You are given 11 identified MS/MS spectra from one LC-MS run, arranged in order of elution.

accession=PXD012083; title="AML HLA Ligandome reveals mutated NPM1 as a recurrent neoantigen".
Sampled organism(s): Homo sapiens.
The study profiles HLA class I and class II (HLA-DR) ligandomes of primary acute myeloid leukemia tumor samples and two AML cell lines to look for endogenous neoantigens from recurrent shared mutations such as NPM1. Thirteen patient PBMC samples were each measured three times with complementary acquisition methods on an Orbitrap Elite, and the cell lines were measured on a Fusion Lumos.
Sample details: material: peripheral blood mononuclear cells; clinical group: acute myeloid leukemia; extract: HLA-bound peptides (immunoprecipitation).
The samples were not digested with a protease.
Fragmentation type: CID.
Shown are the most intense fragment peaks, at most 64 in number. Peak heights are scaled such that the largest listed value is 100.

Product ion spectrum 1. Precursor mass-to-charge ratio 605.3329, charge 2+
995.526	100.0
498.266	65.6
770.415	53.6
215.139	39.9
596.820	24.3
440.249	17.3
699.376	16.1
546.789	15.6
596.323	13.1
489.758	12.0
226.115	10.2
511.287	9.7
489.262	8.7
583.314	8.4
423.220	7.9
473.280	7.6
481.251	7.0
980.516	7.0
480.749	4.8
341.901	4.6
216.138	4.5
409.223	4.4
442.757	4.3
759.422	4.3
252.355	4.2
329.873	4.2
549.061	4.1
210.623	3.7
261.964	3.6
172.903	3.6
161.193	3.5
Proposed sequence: TKRSPEAPQPV [high, 99%]
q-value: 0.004
Assignments: 215.14 [y2]; 423.22 [y4-NH3]; 440.25 [y4]; 473.28 [b4]; 489.26 [b9-H2O++]; 489.76 [b9-NH3++]; 498.27 [b9++]; 511.29 [y5]; 546.79 [b10++]; 596.32 [parent-H2O++]; 596.82 [parent-NH3++]; 699.38 [b6]; 770.42 [b7]; 980.52 [y9]; 995.53 [b9]

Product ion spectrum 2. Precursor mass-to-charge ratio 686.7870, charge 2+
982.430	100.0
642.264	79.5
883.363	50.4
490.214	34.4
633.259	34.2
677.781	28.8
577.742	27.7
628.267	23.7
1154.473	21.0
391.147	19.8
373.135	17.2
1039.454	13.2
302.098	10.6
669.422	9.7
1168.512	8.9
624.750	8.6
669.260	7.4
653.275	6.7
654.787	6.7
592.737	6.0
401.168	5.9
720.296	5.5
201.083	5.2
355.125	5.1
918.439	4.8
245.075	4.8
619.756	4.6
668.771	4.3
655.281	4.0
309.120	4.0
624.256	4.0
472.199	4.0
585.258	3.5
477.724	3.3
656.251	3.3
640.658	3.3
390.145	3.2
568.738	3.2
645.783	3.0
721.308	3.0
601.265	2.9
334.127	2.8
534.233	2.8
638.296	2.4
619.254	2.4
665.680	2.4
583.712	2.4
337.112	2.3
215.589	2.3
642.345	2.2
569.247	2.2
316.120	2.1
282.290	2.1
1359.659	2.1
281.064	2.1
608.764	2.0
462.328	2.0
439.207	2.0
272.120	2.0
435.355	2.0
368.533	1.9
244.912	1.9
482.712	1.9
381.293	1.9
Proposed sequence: GM[+15.9949]GQKDSYVGDEA [high, 99%]
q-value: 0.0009
Assignments: 201.08 [y2-H2O]; 245.08 [int(DE)]; 302.10 [int(GDE)]; 316.12 [y3-H2O]; 334.13 [y3]; 373.14 [y4-H2O]; 390.15 [b4]; 391.15 [y4]; 401.17 [int(VGDE)]; 472.20 [y5-H2O]; 482.71 [b9-H2O++]; 490.21 [y5]; 568.74 [b11-H2O++]; 577.74 [b11++]; 633.26 [b6]; 642.26 [b12++]; 653.28 [y6]; 654.79 [parent-CH4SO++]; 677.78 [parent-H2O++]; 720.30 [b7]; 883.36 [b8]; 982.43 [b9]; 1039.45 [b10]; 1154.47 [b11]; 1168.51 [y11]

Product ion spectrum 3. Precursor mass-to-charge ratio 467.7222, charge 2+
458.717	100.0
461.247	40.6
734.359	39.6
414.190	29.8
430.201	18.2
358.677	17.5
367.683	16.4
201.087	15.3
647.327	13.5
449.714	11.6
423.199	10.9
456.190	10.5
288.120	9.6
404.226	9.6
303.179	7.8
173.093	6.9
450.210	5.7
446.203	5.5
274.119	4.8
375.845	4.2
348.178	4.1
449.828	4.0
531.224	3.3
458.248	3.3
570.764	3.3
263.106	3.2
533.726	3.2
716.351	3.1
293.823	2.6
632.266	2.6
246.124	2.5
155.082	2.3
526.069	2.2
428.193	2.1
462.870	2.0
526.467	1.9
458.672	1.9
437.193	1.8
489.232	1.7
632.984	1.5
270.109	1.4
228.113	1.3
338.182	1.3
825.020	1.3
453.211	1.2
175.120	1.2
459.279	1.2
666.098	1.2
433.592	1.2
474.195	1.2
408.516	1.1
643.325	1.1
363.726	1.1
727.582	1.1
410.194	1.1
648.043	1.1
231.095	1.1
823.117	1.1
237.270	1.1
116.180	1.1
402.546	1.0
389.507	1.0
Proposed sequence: AESWGTGRA [high, 99%]
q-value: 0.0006
Assignments: 173.09 [a2]; 201.09 [b2]; 246.12 [int(SW-CO)]; 270.11 [b3-H2O]; 274.12 [int(SW)]; 288.12 [b3]; 303.18 [y3]; 358.68 [y7-H2O++]; 367.68 [y7++]; 404.23 [y4]; 414.19 [b8-H2O++]; 423.20 [b8++]; 446.20 [a4]; 456.19 [b4-H2O]; 458.72 [parent-H2O++]; 461.25 [y5]; 474.20 [b4]; 531.22 [b5]; 632.27 [b6]; 647.33 [y6]; 716.35 [y7-H2O]; 734.36 [y7]

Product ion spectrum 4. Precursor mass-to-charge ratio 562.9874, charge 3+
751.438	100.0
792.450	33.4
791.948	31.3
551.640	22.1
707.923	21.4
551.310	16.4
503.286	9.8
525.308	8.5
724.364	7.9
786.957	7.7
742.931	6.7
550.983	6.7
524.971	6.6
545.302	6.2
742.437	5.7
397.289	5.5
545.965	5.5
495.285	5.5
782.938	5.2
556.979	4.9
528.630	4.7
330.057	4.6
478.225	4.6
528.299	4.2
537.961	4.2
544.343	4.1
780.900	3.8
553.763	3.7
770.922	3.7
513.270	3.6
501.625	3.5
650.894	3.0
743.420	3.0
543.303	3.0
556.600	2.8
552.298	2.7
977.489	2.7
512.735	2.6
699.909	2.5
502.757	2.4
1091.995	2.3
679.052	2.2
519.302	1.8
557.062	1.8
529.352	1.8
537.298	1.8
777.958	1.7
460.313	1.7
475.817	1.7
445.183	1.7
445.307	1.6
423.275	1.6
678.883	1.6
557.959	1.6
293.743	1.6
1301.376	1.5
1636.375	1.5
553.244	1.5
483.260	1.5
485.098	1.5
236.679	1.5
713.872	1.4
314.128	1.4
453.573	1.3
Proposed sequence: NASNNELVRTKTLVK [high, 99%]
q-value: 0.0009
Assignments: 423.28 [y7++]; 460.31 [y4]; 524.97 [y14+++]; 525.31 [y14+++ 13C]; 529.35 [y9++]; 556.98 [parent-H2O+++]; 650.89 [y11++]; 707.92 [y12++]; 742.44 [y13-H2O++]; 742.93 [y13-NH3++]; 751.44 [y13++]; 770.92 [b14++]; 777.96 [y14-H2O++]; 786.96 [y14++]

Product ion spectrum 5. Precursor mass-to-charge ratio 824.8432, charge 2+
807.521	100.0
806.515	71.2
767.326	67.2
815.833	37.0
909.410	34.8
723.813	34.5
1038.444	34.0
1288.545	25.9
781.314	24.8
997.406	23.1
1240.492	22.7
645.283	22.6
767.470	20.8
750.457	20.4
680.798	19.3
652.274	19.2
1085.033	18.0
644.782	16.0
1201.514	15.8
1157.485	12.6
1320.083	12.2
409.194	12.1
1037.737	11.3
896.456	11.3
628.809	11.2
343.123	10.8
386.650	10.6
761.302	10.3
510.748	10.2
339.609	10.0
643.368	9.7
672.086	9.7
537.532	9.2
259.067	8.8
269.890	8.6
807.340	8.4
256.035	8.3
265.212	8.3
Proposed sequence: DSSASYEKENEMMK [high, 99%]
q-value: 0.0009
Assignments: 343.12 [b4-H2O]; 409.19 [y3]; 644.78 [y10++]; 645.28 [y10++ 13C]; 652.27 [y5]; 723.81 [y12++]; 767.33 [y13++]; 781.31 [y6]; 815.83 [parent-H2O++]; 909.41 [y7]; 997.41 [b9]; 1038.44 [y8]; 1201.51 [y9]; 1240.49 [b11]; 1288.55 [y10]

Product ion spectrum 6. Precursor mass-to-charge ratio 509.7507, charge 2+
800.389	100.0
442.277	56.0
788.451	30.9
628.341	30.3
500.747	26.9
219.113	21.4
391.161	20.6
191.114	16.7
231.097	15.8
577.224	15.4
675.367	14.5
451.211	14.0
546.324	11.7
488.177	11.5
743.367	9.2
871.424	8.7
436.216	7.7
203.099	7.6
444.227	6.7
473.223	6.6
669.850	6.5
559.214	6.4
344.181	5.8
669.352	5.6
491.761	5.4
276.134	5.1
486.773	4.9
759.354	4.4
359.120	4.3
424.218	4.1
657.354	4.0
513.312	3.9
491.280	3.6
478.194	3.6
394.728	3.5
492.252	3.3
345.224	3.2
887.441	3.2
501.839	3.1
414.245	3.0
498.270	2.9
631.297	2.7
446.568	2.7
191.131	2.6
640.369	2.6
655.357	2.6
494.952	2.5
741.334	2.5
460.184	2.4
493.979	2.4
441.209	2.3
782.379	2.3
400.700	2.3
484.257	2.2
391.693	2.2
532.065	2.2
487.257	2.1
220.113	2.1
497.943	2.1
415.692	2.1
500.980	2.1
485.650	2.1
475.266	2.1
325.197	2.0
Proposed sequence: FAGDDAPRAV [high, 99%]
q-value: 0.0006
Assignments: 219.11 [b2]; 276.13 [b3]; 325.20 [int(APR)]; 345.22 [y3]; 359.12 [int(AGDD)]; 391.16 [b4]; 391.69 [y8-H2O++]; 400.70 [y8++]; 415.69 [b8++]; 436.22 [y9++]; 442.28 [y4]; 451.21 [b9++]; 488.18 [b5-H2O]; 500.75 [parent-H2O++]; 513.31 [y5]; 559.21 [b6-H2O]; 577.22 [b6]; 628.34 [y6]; 743.37 [y7]; 782.38 [y8-H2O]; 800.39 [y8]; 871.42 [y9]
Probably mixed in: TEIEGTQKL, charge 2, m/z 509.77; its peaks: 231.10 [b2]; 344.18 [b3]; 473.22 [b4]; 546.32 [y5]; 631.30 [b6]; 675.37 [y6]; 759.35 [b7]; 788.45 [y7]; 887.44 [b8]

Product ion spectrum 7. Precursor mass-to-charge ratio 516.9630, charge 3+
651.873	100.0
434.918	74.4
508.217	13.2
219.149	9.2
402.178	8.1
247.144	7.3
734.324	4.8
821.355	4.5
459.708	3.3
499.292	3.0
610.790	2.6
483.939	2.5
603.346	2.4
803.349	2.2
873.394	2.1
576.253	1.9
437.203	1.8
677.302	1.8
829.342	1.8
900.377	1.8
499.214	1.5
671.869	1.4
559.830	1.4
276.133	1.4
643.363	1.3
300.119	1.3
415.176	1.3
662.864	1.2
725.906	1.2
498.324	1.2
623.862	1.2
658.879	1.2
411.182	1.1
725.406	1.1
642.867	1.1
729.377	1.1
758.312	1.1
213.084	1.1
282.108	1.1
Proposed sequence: VFPSIVGRPRHQGV [fairly high, 90%]
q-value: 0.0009
Assignments: 219.15 [a2]; 247.14 [b2]; 434.92 [y12+++]; 483.94 [y13+++]; 559.83 [y10++]; 603.35 [y11++]; 623.86 [b11++]; 642.87 [y12-H2O++]; 643.36 [y12-NH3++]; 651.87 [y12++]; 725.41 [y13++]; 725.91 [y13++ 13C]

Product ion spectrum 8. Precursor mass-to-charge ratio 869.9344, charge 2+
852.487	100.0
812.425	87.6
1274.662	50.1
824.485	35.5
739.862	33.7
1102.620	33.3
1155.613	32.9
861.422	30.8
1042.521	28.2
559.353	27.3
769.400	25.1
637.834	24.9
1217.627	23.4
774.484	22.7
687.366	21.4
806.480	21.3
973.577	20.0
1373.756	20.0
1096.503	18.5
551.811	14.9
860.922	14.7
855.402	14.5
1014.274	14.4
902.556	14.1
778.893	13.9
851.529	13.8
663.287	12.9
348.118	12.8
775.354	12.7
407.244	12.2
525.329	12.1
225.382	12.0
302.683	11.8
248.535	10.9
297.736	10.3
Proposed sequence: DSYVGDEAQSKRGILT [high, 99%]
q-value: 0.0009
Assignments: 348.12 [b3-H2O]; 551.81 [y10++]; 559.35 [y5]; 637.83 [y12++]; 687.37 [y13++]; 774.48 [y7]; 812.43 [y15++]; 860.92 [parent-H2O++]; 861.42 [parent-NH3++]; 902.56 [y8]; 973.58 [y9]; 1102.62 [y10]; 1217.63 [y11]; 1274.66 [y12]; 1373.76 [y13]

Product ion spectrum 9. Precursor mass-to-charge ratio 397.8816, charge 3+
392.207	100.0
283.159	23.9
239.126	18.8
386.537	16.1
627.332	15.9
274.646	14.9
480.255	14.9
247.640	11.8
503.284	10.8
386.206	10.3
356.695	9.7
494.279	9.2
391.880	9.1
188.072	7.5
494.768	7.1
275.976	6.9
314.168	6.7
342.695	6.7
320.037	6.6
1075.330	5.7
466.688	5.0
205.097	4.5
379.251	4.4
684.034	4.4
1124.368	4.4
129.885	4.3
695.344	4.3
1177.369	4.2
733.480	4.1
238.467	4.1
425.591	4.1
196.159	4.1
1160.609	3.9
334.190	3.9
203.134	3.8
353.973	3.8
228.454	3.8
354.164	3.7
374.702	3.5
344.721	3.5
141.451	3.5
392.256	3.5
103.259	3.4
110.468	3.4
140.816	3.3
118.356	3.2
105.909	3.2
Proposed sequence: KLHDAFFKW [high, 99%]
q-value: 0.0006
Assignments: 205.10 [y1]; 239.13 [b4-NH3++]; 247.64 [b4++]; 274.65 [b5-NH3++]; 283.16 [b5++]; 314.17 [y4++]; 356.70 [b6++]; 379.25 [b3]; 391.88 [parent-H2O+++]; 392.21 [parent-NH3+++]; 480.26 [y3]; 494.28 [b4]; 627.33 [y4]; 695.34 [b6-NH3]

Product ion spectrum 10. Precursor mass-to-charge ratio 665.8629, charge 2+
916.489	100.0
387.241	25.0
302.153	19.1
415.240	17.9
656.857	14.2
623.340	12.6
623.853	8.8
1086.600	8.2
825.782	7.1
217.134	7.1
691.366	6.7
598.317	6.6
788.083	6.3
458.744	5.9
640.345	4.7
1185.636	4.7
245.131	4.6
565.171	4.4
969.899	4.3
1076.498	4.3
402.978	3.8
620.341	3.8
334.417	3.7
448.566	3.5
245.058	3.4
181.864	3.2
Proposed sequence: MIGLPGAGKTTWV [fairly high, 90%]
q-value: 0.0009
Assignments: 217.13 [a2]; 245.13 [b2]; 302.15 [b3]; 387.24 [a4]; 415.24 [b4]; 458.74 [y9++]; 598.32 [b12-H2O++]; 640.35 [b7]; 656.86 [parent-H2O++]; 691.37 [y6]; 916.49 [y9]; 1086.60 [y11]

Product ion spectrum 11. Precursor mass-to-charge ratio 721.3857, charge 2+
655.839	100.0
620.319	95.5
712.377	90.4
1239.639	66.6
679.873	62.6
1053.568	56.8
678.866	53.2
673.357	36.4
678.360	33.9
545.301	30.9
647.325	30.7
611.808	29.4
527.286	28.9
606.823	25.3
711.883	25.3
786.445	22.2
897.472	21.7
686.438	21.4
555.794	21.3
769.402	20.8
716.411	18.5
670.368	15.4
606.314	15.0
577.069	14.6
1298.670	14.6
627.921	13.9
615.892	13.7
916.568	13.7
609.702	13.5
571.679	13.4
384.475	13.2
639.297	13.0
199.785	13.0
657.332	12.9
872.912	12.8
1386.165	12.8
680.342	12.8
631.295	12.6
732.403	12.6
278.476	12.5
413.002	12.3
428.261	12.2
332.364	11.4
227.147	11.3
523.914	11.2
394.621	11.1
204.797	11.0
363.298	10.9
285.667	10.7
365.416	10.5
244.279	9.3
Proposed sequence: ANIEEVLQRGEAL [high, 99%]
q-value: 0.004
Assignments: 527.29 [b9++]; 545.30 [y5]; 555.79 [b10++]; 611.81 [b11-NH3++]; 620.32 [b11++]; 639.30 [b6-NH3]; 647.33 [b12-NH3++]; 655.84 [b12++]; 673.36 [y6]; 712.38 [parent-H2O++]; 769.40 [b7]; 786.45 [y7]; 897.47 [b8]; 1053.57 [b9]; 1239.64 [b11]